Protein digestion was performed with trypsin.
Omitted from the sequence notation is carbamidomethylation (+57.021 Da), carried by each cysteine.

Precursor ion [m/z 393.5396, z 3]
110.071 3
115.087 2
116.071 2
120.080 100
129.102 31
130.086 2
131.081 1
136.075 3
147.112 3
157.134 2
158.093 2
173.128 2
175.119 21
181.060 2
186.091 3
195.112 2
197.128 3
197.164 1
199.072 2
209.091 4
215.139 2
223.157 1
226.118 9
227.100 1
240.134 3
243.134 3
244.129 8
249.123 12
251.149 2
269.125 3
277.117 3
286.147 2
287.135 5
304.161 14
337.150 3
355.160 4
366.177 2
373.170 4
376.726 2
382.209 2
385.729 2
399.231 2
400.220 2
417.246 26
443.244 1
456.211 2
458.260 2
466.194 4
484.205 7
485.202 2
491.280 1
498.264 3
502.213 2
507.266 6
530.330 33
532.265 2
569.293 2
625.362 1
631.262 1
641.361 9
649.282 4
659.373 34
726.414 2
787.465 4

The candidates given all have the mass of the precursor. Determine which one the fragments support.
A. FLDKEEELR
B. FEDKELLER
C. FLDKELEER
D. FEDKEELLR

Candidate B: FEDKELLER.

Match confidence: almost certain
Assigned peaks: {"175.119": "y1", "304.161": "y2", "417.246": "y3", "530.330": "y4", "659.373": "y5", "787.465": "y6", "277.117": "b2", "649.282": "b5", "158.093": "y1-NH3", "286.147": "y2-H2O", "287.135": "y2-NH3", "399.231": "y3-H2O", "400.220": "y3-NH3", "641.361": "y5-H2O", "385.729": "y6-NH3(2+)", "507.266": "y8-H2O(2+)", "373.170": "b6-NH3(2+)", "249.123": "a2", "215.139": "int(EL-CO)", "243.134": "int(EL)", "244.129": "int(DK)", "502.213": "int(EDKE)", "120.080": "imm. F"}